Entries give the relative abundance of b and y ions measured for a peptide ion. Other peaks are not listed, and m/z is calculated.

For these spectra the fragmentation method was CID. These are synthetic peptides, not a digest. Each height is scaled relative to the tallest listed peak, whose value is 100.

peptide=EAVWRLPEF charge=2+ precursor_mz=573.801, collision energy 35
166.0863, 11 = y(1)+
201.0870, 8 = b(2)+
295.1288, 6 = y(2)+
300.1554, 9 = b(3)+
378.2136, 1 = b(6)++
392.1816, 100 = y(3)+
424.2267, 11 = y(6)++
426.7400, 5 = b(7)++
473.7609, 35 = y(7)++
486.2347, 6 = b(4)+
491.2613, 29 = b(8)++
505.2657, 33 = y(4)+
509.2794, 1 = y(8)++
642.3358, 14 = b(5)+
661.3668, 51 = y(5)+
755.4199, 44 = b(6)+
847.4461, 55 = y(6)+
852.4727, 4 = b(7)+
946.5145, 11 = y(7)+
981.5153, 33 = b(8)+
1017.5516, 1 = y(8)+

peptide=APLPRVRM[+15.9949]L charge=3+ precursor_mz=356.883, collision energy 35
132.1019, 3 = y(1)+
169.0972, 5 = b(2)+
218.1228, 1 = y(3)++
268.1712, 2 = b(5)++
279.1373, 8 = y(2)+
282.1812, 4 = b(3)+
345.7076, 3 = y(5)++
379.2340, 2 = b(4)+
394.2340, 27 = y(6)++
395.7560, 1 = b(7)++
450.7760, 56 = y(7)++
469.2737, 9 = b(8)++
499.3024, 100 = y(8)++
534.3068, 1 = y(4)+
634.4035, 1 = b(6)+
690.4080, 1 = y(5)+

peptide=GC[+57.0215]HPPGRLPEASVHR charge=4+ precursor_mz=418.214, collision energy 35
137.7536, 1 = y(3)+++
156.5926, 3 = y(2)++
175.1190, 4 = y(1)+
178.0628, 1 = b(3)++
206.1268, 2 = y(3)++
218.0594, 6 = b(2)+
233.4575, 1 = y(6)+++
249.6428, 5 = y(4)++
254.7870, 1 = b(7)+++
265.8084, 1 = y(7)+++
275.1155, 1 = b(5)++
285.1613, 15 = y(5)++
292.4817, 1 = b(8)+++
303.5031, 1 = y(8)+++
303.6263, 1 = b(6)++
312.1779, 18 = y(2)+
324.8326, 1 = b(9)+++
349.6826, 1 = y(6)++
355.1183, 11 = b(3)+
367.8468, 6 = b(10)+++
374.5440, 2 = y(10)+++
381.6768, 1 = b(7)++
391.5258, 4 = b(11)+++
398.2090, 2 = y(7)++
406.8949, 9 = y(11)+++
411.2463, 12 = y(3)+
438.2189, 4 = b(8)++
439.2458, 100 = y(12)+++
452.1711, 1 = b(4)+
453.5593, 1 = b(13)+++
454.7511, 1 = y(8)++
484.9321, 58 = y(13)+++
486.7452, 2 = b(9)++
498.2783, 9 = y(4)+
499.2456, 5 = b(14)+++
532.8016, 1 = y(9)++
538.2757, 2 = y(14)+++
549.2238, 1 = b(5)+
551.2665, 30 = b(10)++
561.3123, 3 = y(10)++
569.3154, 4 = y(5)+
586.7851, 18 = b(11)++
606.2453, 1 = b(6)+
609.8387, 19 = y(11)++
630.3011, 16 = b(12)++
658.3651, 7 = y(12)++
679.8353, 2 = b(13)++
698.3580, 1 = y(6)+
748.3648, 1 = b(14)++
762.3464, 1 = b(7)+
795.4108, 1 = y(7)+
806.9099, 1 = y(14)++
875.4305, 1 = b(8)+
908.4948, 1 = y(8)+

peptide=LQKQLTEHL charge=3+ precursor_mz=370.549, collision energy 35
132.1019, 7 = y(1)+
135.0840, 1 = y(2)++
242.1499, 19 = b(2)+
249.6554, 3 = b(4)++
250.1292, 6 = y(4)++
269.1608, 7 = y(2)+
306.1974, 11 = b(5)++
306.6712, 11 = y(5)++
356.7213, 6 = b(6)++
370.2449, 1 = b(3)+
370.7005, 1 = y(6)++
398.2034, 9 = y(3)+
421.2425, 1 = b(7)++
434.7480, 100 = y(7)++
489.7720, 40 = b(8)++
498.7773, 66 = y(8)++
499.2511, 48 = y(4)+
611.3875, 2 = b(5)+
612.3351, 6 = y(5)+
712.4352, 1 = b(6)+
740.3937, 3 = y(6)+
841.4778, 1 = b(7)+
868.4887, 1 = y(7)+

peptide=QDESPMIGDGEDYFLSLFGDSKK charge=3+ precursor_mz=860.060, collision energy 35
244.0928, 2 = b(2)+
275.2078, 1 = y(2)+
341.1819, 1 = y(6)++
362.2398, 3 = y(3)+
373.1354, 3 = b(3)+
441.2400, 1 = y(8)++
460.1674, 5 = b(4)+
477.2667, 2 = y(4)+
497.7820, 5 = y(9)++
534.2882, 4 = y(5)+
557.2202, 1 = b(5)+
571.3162, 1 = y(10)++
652.8479, 10 = y(11)++
681.3566, 7 = y(6)+
688.2607, 5 = b(6)+
710.3614, 6 = y(12)++
794.4407, 10 = y(7)+
801.3447, 4 = b(7)+
803.3934, 35 = y(14)++
881.4727, 11 = y(8)+
889.4176, 100 = y(16)++
945.9597, 32 = y(17)++
994.5568, 7 = y(9)+
1011.4799, 12 = y(18)++
1030.4146, 3 = b(10)+
1060.0062, 79 = y(19)++
1103.5222, 27 = y(20)++
1141.6252, 8 = y(10)+
1159.4572, 8 = b(11)+
1168.0436, 13 = y(21)++
1216.5336, 5 = b(22)++
1225.5570, 6 = y(22)++
1274.4841, 1 = b(12)+
1304.6885, 1 = y(11)+
1419.7155, 5 = y(12)+
1437.5475, 1 = b(13)+
1548.7581, 1 = y(13)+
1605.7795, 1 = y(14)+

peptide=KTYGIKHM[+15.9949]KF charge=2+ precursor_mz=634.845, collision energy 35
230.1499, 3 = b(2)+
410.2309, 4 = y(6)++
438.7416, 7 = y(7)++
441.2166, 9 = y(3)+
488.2577, 14 = b(8)++
520.2733, 61 = y(8)++
552.3051, 100 = b(9)++
563.3188, 12 = b(5)+
570.7972, 36 = y(9)++
578.2755, 21 = y(4)+
691.4138, 26 = b(6)+
706.3705, 9 = y(5)+
819.4545, 13 = y(6)+
828.4727, 3 = b(7)+
876.4760, 3 = y(7)+
975.5081, 9 = b(8)+
1039.5393, 12 = y(8)+
1140.5870, 2 = y(9)+

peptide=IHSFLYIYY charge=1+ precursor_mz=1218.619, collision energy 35
345.1445, 1 = y(2)+
458.2286, 2 = y(3)+
485.2507, 10 = b(4)+
598.3348, 23 = b(5)+
621.2919, 2 = y(4)+
734.3760, 16 = y(5)+
761.3981, 57 = b(6)+
874.4822, 100 = b(7)+
881.4444, 2 = y(6)+
968.4764, 2 = y(7)+
1037.5455, 47 = b(8)+
1105.5353, 1 = y(8)+

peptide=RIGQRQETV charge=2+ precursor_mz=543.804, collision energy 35
219.1339, 9 = y(2)+
270.1924, 5 = b(2)+
306.1904, 15 = b(5)++
327.2139, 4 = b(3)+
370.2197, 16 = b(6)++
409.2118, 2 = y(7)++
434.7410, 100 = b(7)++
455.2725, 17 = b(4)+
465.7538, 3 = y(8)++
476.2351, 18 = y(4)+
611.3736, 10 = b(5)+
632.3362, 2 = y(5)+
739.4322, 1 = b(6)+
760.3948, 2 = y(6)+
817.4163, 17 = y(7)+
868.4748, 1 = b(7)+
930.5003, 21 = y(8)+

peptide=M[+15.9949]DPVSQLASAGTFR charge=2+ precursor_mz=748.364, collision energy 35
263.0696, 10 = b(2)+
322.1874, 9 = y(2)+
355.1850, 1 = y(7)++
360.1224, 4 = b(3)+
423.2350, 12 = y(3)+
459.1908, 13 = b(4)+
475.7563, 1 = y(9)++
480.2565, 51 = y(4)+
519.2723, 1 = y(10)++
546.2228, 8 = b(5)+
551.2936, 30 = y(5)+
617.3329, 100 = y(12)++
638.3256, 81 = y(6)+
674.2814, 21 = b(6)+
709.3628, 66 = y(7)+
787.3655, 39 = b(7)+
822.4468, 42 = y(8)+
858.4026, 51 = b(8)+
945.4346, 15 = b(9)+
950.5054, 27 = y(9)+
1016.4717, 25 = b(10)+
1037.5375, 59 = y(10)+
1073.4932, 10 = b(11)+
1136.6058, 3 = y(11)+
1174.5409, 7 = b(12)+
1233.6586, 50 = y(12)+
1321.6093, 2 = b(13)+
1348.6855, 1 = y(13)+

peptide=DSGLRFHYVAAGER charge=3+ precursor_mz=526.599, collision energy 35
175.1190, 4 = y(1)+
181.0951, 1 = y(3)++
203.0663, 1 = b(2)+
252.1323, 1 = y(5)++
260.0877, 1 = b(3)+
265.1401, 1 = b(5)++
304.1616, 1 = y(2)+
338.6743, 1 = b(6)++
361.1830, 8 = y(3)+
373.1718, 1 = b(4)+
383.1981, 2 = y(7)++
407.2037, 24 = b(7)++
432.2201, 18 = y(4)+
451.7276, 2 = y(8)++
488.7354, 100 = b(8)++
503.2572, 62 = y(5)+
529.2729, 1 = b(5)+
538.2696, 16 = b(9)++
573.7881, 15 = b(10)++
602.3256, 40 = y(6)+
603.3123, 14 = y(10)++
609.3067, 6 = b(11)++
637.8174, 3 = b(12)++
659.8544, 6 = y(11)++
676.3413, 4 = b(6)+
688.3651, 17 = y(12)++
702.3387, 14 = b(13)++
731.8811, 1 = y(13)++
765.3890, 14 = y(7)+
813.4002, 23 = b(7)+
902.4479, 1 = y(8)+
976.4636, 3 = b(8)+
1049.5164, 1 = y(9)+
1075.5320, 1 = b(9)+
1146.5691, 1 = b(10)+